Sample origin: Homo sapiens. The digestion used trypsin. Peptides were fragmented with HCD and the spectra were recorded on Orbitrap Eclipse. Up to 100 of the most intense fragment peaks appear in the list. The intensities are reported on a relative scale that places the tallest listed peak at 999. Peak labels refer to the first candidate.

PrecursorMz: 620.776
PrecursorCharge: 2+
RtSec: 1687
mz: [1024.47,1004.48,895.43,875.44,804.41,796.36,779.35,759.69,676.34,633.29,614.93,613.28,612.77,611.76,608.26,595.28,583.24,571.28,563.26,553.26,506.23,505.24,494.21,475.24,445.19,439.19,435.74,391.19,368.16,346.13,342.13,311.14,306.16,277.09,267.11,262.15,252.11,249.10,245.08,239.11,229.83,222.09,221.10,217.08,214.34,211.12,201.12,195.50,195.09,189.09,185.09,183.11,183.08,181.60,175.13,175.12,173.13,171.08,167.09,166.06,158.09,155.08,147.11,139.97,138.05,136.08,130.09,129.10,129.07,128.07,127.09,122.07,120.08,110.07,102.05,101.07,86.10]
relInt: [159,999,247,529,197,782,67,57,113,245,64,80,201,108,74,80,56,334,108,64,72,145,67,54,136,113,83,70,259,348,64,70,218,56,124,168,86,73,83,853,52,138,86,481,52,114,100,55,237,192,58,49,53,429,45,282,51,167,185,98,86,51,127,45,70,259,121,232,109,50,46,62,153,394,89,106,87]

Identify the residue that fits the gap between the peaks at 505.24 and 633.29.
With a residue mass of 128.06, glutamine (Q) matches the gap of 128.05.

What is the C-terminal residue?
The residue is arginine (R).

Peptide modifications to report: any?
Modifications to report: none.

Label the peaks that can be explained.
Imm-Q 101.07
Imm-E 102.05
Imm-Y 136.08
y(1)-NH3 158.09
y(1) 175.12
a(2) 189.09
b(2) 217.08
y(2) 262.15
b(3) 346.13
y(3) 391.19
b(4) 445.19
y(4) 505.24
b(5) 608.26
y(5) 633.29
y(6) 796.36
y(7) 895.43
y(8) 1024.47

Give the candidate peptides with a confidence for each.
TDEVYQNESR
Chance of being right: 99%
Close rivals: none

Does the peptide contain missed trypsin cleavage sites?
Zero missed sites.

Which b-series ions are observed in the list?
b2, b3, b4 and b5.